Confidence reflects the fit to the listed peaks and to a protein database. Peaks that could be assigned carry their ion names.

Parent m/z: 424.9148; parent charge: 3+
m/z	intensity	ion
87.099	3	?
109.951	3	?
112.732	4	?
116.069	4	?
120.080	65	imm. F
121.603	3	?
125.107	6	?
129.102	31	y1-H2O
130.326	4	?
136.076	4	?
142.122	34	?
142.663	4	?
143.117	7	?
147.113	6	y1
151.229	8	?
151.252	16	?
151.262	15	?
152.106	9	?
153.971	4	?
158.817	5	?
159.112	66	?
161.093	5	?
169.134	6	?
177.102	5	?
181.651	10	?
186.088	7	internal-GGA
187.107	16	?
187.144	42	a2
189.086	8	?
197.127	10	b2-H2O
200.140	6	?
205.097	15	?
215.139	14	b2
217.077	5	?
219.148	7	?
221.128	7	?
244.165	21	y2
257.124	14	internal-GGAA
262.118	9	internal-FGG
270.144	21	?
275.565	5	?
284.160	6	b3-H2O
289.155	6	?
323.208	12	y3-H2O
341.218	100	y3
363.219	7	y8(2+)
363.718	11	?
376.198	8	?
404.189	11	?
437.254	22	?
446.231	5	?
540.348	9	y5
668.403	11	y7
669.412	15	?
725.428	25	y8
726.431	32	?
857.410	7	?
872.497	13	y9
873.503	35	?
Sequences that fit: {"LTSVFGGAAKPPK": "99%"}
Mods: none
Elemental formula: C59H97N15O16
Calculated mass: 1271.7238 Da
Mass error: -0.9 ppm
Bond coverage: 8 of 12
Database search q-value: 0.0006
Protein's organism: Arabidopsis thaliana
Residues whose order the peaks leave open: L1-T2, S3-V4, G7-A8, A9-K10

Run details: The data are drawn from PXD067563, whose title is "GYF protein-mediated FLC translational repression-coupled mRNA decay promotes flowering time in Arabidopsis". The specimen is from Arabidopsis thaliana. GFP-Trap immunoprecipitation followed by mass spectrometry was used to identify proteins interacting with the GYF1 protein, which regulates FLC mRNA decay and translation and thereby flowering time in Arabidopsis. One-week-old gyf-1 seedlings complemented with pGYF1-GYF1-GFP were compared with wild-type seedlings lacking the GFP fusion, which served as a background control. Sample conditions: material: seedlings; time: 1 week old; genotype: wild type; treatment: GFP-Trap pull-down; extract: GFP-Trap immunoprecipitate, on-bead digest. The protein sample was treated with trypsin for digestion. Instrument: Orbitrap Eclipse; fragmentation: HCD.